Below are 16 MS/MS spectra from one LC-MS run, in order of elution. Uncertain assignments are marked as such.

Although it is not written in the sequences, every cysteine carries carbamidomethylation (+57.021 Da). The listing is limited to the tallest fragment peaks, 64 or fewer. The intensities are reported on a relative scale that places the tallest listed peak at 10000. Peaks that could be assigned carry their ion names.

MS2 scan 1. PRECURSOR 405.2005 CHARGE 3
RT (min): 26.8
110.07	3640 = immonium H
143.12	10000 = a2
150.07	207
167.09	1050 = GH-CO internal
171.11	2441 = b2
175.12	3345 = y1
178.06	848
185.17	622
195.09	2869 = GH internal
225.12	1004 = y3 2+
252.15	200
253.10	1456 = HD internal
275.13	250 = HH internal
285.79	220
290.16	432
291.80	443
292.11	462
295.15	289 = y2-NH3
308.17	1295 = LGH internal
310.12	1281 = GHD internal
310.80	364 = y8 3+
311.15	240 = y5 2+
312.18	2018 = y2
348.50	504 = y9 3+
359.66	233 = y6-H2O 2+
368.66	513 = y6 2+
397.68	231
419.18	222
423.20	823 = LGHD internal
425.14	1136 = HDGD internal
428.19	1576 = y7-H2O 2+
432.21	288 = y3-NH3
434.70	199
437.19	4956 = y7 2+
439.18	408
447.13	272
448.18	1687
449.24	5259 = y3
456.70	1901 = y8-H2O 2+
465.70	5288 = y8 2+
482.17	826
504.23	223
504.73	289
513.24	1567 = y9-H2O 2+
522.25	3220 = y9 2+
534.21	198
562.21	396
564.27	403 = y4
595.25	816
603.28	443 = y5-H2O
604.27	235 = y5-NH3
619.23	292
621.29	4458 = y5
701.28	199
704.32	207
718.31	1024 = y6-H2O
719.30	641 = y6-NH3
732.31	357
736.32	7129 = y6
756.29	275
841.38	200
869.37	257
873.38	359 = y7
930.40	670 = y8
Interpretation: AVLGHDGDHHR
Match probability: 99%
PTMs: none
Molecular formula: C50H76N20O16
Backbone bonds with an ion: 9 of 10
Source protein: Monophenol monooxygenase protein (RHE_PD00076, Q8KIL0)
Organism: Rhizobium etli
Residues whose order the peaks leave open: A1-V2

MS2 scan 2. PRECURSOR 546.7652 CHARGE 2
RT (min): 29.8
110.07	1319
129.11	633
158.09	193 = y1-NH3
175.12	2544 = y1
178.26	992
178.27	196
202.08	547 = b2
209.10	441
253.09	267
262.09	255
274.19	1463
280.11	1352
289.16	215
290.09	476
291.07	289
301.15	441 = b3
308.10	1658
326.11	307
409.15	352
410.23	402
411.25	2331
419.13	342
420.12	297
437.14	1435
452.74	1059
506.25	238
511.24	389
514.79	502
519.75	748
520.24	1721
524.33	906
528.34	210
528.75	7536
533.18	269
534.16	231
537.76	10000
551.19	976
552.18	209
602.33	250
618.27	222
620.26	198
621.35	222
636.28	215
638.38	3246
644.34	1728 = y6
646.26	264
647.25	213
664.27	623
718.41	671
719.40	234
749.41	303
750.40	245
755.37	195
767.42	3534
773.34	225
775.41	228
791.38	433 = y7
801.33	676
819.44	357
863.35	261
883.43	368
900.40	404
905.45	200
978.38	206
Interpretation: SNVM[+15.9949]PTSSPR via the M+1 peak
Match probability: 30%

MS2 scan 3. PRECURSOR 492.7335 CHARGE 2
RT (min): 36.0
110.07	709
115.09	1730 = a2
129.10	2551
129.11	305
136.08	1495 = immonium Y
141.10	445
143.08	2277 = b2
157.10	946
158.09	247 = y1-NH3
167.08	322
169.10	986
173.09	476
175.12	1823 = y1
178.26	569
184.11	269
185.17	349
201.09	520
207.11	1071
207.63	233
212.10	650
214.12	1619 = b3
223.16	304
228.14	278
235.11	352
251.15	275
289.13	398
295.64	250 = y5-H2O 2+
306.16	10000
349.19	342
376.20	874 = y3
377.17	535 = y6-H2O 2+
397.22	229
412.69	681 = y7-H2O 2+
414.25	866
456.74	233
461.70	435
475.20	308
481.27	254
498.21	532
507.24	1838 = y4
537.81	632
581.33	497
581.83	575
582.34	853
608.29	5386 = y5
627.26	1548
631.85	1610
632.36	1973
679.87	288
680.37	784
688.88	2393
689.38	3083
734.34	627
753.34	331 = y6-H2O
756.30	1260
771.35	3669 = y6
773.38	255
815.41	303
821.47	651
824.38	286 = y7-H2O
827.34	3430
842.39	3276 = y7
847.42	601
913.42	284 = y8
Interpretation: AAAYTMSNR
Match probability: 99%
PTMs: none
Molecular formula: C40H65N13O14S
Backbone bonds with an ion: 7 of 8
Source protein: Protein FixC (RHE_PD00226, Q8KLB7)
Organism: Rhizobium etli
Residues whose order the peaks leave open: S7-N8

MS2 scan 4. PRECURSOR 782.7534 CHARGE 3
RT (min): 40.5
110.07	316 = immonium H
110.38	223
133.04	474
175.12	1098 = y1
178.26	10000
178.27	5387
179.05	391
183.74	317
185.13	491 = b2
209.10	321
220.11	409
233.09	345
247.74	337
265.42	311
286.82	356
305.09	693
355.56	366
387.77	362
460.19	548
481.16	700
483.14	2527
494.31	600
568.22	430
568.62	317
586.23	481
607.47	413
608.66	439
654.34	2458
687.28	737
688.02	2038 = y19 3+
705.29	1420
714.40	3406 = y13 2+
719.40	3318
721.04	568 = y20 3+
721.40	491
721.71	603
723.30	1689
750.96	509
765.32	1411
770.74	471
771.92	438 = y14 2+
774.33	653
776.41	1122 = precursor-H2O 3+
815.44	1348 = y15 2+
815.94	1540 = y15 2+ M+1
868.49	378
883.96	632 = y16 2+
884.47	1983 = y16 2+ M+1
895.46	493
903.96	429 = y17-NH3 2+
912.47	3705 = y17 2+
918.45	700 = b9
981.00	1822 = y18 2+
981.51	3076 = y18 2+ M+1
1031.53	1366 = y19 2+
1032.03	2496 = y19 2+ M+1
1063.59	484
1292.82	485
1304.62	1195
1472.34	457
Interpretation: ALVTHGHSDHARPGHVNVLATR via the M+1 peak
Match probability: 90%
PTMs: none
Molecular formula: C100H161N37O29
Backbone bonds with an ion: 9 of 21
Source protein: Exonuclease protein involved in mRNA processing (RHE_CH01163, Q2KB18)
Organism: Rhizobium etli
Residues whose order the peaks leave open: A1-L2, H10-T21

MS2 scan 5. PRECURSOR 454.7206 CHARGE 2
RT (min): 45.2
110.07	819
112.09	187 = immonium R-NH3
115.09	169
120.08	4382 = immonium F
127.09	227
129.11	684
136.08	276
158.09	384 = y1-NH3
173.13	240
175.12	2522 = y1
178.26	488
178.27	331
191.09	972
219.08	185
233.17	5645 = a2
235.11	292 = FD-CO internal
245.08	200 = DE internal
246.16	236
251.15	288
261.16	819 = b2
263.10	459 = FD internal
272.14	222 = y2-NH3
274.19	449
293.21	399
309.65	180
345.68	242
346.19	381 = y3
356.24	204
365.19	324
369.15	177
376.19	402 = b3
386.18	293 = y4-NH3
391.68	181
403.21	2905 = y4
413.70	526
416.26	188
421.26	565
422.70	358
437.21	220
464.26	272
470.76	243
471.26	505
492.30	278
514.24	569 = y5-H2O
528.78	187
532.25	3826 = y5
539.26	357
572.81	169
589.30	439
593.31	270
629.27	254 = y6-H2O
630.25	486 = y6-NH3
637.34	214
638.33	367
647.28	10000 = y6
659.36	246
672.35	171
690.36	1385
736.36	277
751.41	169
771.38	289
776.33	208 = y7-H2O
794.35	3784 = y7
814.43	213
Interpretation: LFDEGGNR via the M+1 peak
Match probability: 99%
PTMs: none
Molecular formula: C38H58N12O14
Backbone bonds with an ion: 6 of 7
Source protein: Sugar ABC transporter, ATP-binding protein (RHE_CH03840, Q2K3J9)
Organism: Rhizobium etli
Residues whose order the peaks leave open: G6-N7

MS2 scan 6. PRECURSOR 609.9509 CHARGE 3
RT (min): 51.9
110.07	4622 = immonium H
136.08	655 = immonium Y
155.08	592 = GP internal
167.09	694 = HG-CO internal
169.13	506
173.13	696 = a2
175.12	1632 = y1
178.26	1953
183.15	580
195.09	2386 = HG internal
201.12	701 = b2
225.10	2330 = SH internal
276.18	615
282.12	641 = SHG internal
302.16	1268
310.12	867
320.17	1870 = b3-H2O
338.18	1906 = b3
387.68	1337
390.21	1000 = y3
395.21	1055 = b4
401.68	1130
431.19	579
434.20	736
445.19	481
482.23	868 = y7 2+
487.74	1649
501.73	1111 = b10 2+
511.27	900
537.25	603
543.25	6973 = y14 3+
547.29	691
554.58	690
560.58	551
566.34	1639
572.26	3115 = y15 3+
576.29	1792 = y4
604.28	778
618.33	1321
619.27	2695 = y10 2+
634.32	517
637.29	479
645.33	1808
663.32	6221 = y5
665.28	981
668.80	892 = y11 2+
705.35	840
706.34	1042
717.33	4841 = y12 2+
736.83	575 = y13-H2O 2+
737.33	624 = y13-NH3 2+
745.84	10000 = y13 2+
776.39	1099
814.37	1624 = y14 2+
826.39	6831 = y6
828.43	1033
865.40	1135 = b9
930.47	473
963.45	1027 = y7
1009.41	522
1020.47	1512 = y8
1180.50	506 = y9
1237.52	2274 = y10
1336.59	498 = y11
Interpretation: ISHGPVGCGHYSWSQR
Match probability: 99%
PTMs: only the fixed ones
Molecular formula: C79H114N26O23S
Backbone bonds with an ion: 14 of 15
Residues whose order the peaks leave open: S14-Q15

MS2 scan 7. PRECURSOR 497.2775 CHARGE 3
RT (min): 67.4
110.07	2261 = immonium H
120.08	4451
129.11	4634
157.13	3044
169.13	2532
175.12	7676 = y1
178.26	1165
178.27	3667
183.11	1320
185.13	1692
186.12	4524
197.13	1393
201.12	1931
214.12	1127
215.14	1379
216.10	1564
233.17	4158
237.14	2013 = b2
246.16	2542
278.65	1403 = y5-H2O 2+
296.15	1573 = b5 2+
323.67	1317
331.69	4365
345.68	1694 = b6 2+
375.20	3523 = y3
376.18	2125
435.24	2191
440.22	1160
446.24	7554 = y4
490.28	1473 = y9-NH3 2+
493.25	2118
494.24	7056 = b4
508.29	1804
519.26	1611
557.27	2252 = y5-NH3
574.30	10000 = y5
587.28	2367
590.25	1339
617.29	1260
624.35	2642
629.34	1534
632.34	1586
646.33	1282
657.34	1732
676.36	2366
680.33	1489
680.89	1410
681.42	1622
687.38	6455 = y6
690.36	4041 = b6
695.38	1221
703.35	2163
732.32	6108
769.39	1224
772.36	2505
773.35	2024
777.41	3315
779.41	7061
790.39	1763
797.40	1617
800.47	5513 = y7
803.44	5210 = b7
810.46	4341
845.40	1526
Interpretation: VHQ[+0.9840]QPVLIQAAER
Match probability: 50%
Other contenders: VHQQ[+0.9840]PVLIQAAER - 45%
These differ only in where the modification sits.
Source protein: sn-glycerol-3-phosphate-binding periplasmic protein UgpB (ugpBch1, Q2K6L4)
Organism: Rhizobium etli

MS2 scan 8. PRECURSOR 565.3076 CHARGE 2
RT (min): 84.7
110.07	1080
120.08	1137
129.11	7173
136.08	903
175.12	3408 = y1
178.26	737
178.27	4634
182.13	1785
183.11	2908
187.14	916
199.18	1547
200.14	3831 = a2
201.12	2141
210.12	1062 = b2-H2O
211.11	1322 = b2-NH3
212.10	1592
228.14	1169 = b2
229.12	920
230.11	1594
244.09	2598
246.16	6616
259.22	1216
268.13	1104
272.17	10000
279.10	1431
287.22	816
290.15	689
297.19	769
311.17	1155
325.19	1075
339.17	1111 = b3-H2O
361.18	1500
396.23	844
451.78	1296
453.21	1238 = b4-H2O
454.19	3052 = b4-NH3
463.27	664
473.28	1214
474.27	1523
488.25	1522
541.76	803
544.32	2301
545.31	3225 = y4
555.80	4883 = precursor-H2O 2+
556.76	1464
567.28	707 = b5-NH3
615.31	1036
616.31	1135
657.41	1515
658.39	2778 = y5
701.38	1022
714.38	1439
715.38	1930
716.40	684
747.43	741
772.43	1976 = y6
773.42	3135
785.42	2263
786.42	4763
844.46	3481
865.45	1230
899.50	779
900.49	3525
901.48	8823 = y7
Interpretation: QVENLELQR via the M+1 peak
Match probability: 55%
Other contenders: QVELNELQR via the M+1 peak - 20%
Two adjacent residues could be the other way round.

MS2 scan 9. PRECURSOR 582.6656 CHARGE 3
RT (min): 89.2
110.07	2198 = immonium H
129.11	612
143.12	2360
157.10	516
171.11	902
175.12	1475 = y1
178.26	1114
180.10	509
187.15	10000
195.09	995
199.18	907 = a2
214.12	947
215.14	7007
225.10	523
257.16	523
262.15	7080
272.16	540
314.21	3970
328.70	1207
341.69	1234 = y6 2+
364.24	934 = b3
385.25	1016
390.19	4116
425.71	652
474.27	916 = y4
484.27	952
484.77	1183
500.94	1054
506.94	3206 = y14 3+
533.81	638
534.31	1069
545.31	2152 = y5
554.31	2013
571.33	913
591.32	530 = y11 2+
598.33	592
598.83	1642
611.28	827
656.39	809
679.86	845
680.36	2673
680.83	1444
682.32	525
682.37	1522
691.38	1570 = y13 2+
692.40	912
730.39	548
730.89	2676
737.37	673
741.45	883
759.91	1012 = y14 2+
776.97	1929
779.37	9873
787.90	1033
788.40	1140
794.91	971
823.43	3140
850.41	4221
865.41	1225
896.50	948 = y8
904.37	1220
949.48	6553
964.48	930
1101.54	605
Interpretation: LIHSIEGVTLHAAVER via the M+1 peak
Match probability: 90%
PTMs: none
Molecular formula: C77H129N23O23
Backbone bonds with an ion: 8 of 15
Source protein: 4-hydroxy-tetrahydrodipicolinate reductase (dapB, Q2KDU1)
Organism: Rhizobium etli
Residues whose order the peaks leave open: S4-I5, E6-V8, T9-L10, A13-E15

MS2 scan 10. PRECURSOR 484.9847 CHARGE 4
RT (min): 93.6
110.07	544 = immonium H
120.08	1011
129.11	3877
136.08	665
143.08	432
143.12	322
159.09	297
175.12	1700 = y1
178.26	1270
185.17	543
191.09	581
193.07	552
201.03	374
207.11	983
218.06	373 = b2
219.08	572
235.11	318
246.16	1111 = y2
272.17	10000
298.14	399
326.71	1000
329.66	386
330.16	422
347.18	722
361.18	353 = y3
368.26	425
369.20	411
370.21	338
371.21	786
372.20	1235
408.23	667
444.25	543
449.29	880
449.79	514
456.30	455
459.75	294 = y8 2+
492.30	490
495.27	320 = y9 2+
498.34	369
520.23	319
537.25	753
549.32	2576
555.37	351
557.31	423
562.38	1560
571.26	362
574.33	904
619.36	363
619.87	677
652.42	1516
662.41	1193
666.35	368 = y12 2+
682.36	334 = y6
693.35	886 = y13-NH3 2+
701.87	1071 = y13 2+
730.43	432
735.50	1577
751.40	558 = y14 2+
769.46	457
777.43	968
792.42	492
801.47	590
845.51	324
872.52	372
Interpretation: GCSMVADQVAHVAHLN[+0.9840]AR
Match probability: 90%
PTMs: deamidation on N16
Molecular formula: C79H129N27O26S2
Backbone bonds with an ion: 10 of 17
Source protein: Hypothetical conserved protein (RHE_CH02559, Q2K753)
Organism: Rhizobium etli
Residues whose order the peaks leave open: G1-C2, S3-M4, D7-V9, H11-V12, A13-L15

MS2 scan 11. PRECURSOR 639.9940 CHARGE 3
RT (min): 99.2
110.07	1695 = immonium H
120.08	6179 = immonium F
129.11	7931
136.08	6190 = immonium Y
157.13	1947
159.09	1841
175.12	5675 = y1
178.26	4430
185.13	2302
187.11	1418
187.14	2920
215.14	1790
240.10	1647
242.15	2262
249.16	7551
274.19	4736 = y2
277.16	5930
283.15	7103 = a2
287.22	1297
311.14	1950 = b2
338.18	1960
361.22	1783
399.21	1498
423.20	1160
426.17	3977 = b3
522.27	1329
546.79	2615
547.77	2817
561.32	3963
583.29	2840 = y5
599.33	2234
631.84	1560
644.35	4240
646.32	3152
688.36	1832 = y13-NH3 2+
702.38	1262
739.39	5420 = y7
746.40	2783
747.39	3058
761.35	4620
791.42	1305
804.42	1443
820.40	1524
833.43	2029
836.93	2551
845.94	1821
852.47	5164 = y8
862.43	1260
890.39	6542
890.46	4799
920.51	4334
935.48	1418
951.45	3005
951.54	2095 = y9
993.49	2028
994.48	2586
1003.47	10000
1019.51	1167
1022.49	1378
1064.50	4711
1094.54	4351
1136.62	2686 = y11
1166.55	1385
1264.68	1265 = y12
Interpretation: FYDVQQGQVLVGGHDVR via the M+1 peak
Match probability: 98%
PTMs: none
Molecular formula: C85H129N25O26
Backbone bonds with an ion: 10 of 16
Source protein: Multidrug ABC transporter, ATP-binding protein (RHE_PE00019, Q2K012)
Organism: Rhizobium etli
Residues whose order the peaks leave open: F1-Y2, V4-Q5, G7-Q8, V11-G12, G13-D15

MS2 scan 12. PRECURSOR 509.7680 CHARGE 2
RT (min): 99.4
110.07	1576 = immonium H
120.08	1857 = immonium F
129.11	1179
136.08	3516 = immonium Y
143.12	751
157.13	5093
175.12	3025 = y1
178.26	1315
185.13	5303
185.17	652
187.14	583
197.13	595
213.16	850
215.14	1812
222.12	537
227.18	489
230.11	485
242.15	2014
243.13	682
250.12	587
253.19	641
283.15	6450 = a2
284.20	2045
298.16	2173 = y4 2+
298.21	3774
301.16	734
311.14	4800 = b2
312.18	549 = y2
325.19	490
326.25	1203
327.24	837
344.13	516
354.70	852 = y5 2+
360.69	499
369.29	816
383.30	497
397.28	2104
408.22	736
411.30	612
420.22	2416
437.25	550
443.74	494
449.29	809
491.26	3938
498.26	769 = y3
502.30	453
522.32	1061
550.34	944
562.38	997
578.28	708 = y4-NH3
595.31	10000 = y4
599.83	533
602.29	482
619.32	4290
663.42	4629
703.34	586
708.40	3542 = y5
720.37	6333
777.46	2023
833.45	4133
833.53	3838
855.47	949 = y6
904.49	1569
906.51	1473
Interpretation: YFLPWHR
Match probability: 99%
PTMs: none
Molecular formula: C52H67N13O9
Backbone bonds with an ion: 6 of 6
Source protein: Monophenol monooxygenase protein (RHE_PD00076, Q8KIL0)
Organism: Rhizobium etli
Residues whose order the peaks leave open: none

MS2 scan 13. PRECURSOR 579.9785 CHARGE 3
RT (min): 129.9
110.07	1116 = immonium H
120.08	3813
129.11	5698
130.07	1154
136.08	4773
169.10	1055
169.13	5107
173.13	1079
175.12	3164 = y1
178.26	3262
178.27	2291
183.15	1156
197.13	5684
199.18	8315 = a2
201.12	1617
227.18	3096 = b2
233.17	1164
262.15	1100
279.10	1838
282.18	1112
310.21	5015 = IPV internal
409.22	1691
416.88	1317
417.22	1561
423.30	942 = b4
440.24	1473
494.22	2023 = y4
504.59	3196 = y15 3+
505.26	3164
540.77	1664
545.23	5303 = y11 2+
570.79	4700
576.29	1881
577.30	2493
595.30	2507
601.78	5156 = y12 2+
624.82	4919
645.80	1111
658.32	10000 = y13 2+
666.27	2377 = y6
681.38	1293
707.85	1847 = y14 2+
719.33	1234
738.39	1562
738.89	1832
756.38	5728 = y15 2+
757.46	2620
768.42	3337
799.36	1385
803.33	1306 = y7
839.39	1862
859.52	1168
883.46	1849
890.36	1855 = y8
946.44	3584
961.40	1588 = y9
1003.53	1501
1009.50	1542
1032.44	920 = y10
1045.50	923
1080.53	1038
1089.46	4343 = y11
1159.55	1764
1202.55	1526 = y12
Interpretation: IIPVLIGAASHGN[+0.9840]GMMR
Match probability: 95%
PTMs: deamidation on N13
Molecular formula: C75H128N22O21S2
Backbone bonds with an ion: 12 of 16
Source protein: Elongation factor G (fusA1, Q2KBB2)
Organism: Rhizobium etli
Residues whose order the peaks leave open: G12-N13, G14-M16

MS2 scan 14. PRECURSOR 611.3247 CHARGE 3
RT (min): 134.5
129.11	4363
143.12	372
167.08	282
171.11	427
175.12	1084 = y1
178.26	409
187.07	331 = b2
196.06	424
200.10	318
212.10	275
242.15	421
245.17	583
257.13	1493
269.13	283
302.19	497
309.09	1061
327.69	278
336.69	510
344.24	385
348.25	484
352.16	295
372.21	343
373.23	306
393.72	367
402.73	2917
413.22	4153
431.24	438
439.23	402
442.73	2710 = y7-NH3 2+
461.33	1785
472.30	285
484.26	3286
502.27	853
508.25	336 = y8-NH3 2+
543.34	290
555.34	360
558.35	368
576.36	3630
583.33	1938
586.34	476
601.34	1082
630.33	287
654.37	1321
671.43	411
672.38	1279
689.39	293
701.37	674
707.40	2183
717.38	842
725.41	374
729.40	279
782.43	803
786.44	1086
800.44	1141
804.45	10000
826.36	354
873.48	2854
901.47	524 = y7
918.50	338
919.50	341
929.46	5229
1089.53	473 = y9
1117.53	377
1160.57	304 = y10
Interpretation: EGAKLVAAGMNPMDLRR via the M+3 peak
Match probability: 45%

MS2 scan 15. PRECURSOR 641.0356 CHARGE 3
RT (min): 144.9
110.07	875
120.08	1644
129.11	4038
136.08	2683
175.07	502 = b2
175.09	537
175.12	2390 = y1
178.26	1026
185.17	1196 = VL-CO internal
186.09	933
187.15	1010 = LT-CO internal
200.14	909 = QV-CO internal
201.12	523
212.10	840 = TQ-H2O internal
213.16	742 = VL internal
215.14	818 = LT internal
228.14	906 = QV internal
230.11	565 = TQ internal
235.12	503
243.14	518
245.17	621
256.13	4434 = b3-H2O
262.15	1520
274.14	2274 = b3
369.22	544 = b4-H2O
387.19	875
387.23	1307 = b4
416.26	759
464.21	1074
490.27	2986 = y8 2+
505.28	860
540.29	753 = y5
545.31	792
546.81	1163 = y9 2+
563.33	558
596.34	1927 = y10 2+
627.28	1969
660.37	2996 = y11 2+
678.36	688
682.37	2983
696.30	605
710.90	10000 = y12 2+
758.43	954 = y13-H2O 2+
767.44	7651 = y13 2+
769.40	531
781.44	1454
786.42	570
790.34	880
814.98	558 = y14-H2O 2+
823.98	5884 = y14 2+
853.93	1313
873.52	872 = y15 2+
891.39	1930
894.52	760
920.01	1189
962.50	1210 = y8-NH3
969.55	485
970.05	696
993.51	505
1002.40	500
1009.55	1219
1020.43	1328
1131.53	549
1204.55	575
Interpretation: SSVLLTQVIPWRPPGNR via the M+1 peak
Match probability: 99%
PTMs: none
Molecular formula: C87H142N26O23
Backbone bonds with an ion: 10 of 16
Source protein: Type-4 uracil-DNA glycosylase (RHE_CH01302, Q2KAM9)
Organism: Rhizobium etli
Residues whose order the peaks leave open: P10-R12, P13-N16

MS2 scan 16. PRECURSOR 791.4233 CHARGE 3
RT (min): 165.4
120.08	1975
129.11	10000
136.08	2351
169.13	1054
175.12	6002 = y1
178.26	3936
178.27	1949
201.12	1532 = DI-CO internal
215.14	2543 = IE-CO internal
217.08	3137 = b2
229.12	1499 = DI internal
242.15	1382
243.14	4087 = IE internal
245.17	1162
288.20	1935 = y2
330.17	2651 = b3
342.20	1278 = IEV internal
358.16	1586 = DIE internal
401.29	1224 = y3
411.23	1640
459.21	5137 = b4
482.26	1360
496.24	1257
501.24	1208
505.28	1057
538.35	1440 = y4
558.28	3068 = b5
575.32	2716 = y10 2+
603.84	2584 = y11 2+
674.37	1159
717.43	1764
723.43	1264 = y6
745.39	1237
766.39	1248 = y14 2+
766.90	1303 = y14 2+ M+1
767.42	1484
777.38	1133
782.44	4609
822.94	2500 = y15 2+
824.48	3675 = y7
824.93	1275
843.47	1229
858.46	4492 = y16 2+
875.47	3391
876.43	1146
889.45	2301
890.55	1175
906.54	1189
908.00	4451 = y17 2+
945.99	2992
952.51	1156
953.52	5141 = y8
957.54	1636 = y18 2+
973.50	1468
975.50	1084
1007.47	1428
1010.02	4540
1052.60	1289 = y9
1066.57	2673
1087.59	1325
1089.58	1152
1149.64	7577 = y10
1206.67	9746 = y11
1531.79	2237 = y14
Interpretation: TDIEVVAIN[-17.0265]DLGPVETNAHLLR
Match probability: 70%

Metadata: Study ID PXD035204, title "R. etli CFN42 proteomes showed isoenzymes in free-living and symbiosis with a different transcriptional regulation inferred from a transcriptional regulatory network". Species: Rhizobium etli CFN 42. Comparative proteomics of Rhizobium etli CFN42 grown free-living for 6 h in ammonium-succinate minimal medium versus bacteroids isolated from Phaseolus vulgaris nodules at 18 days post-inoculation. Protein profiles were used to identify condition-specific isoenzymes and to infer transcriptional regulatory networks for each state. Sample conditions: strain: CFN42; material: bacteroids from root nodules; setting: symbiosis with Phaseolus vulgaris; time: 18 days post-inoculation. Proteins were subjected to digestion with trypsin. Spectra were recorded on LTQ using HCD fragmentation.